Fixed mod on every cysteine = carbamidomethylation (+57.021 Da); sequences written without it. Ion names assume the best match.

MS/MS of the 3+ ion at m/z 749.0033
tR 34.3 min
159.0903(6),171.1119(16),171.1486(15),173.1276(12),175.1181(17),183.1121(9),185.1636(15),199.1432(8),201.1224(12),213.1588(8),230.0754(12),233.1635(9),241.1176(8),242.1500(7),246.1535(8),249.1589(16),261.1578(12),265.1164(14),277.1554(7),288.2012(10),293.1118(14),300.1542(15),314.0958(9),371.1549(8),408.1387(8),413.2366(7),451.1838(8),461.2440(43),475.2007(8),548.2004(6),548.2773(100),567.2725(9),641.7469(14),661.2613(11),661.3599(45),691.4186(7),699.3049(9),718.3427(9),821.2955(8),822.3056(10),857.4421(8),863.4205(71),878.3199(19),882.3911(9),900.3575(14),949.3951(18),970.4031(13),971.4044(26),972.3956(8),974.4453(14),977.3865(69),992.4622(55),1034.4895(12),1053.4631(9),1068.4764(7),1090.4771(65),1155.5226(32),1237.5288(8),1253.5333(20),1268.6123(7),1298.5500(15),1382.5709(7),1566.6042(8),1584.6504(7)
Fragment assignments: y1+ 175.1181 | y2+ 246.1535 | y4+ 461.2440 | y5+ 548.2773 | y6+ 661.3599 | y8+ 863.4205 | y9+ 992.4622 | y10+ 1155.5226 | y11+ 1268.6123 | b2+ 230.0754 | b5+ 661.2613 | b6+ 821.2955 | b7+ 878.3199 | b8+ 977.3865 | b9+ 1090.4771 | b10+ 1253.5333 | b11+ 1382.5709 | b13+ 1584.6504 | y9-H2O+ 974.4453 | b13-H2O+ 1566.6042 | a8+ 949.3951 | internal-SL-CO 173.1276 | internal-SL-H2O 183.1121 | internal-VL-CO 185.1636 | internal-SL 201.1224 | internal-VL 213.1588 | internal-LY-CO 249.1589 | internal-YE-CO 265.1164 | internal-LY 277.1554 | internal-YE 293.1118 | internal-YED 408.1387
Top hit: DNFFHCGVLYEDSLSSQAR
Assignment confidence: near certain, 99%
Calculated monoisotopic mass: 2243.9906 Da | Share of listed intensity explained: 69% | Backbone bonds with an ion: 13 of 18 | Measured neutral mass: 2243.988 Da | Order not shown by the fragments: D1-N2, F3-H5, D12-S13, S16-Q17

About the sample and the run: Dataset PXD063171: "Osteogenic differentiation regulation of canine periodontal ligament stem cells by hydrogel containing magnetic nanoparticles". The biological material was derived from Canis lupus lupus. The sample: material: periodontal ligament stem cells. The digesting enzyme was trypsin. The data come from Q Exactive.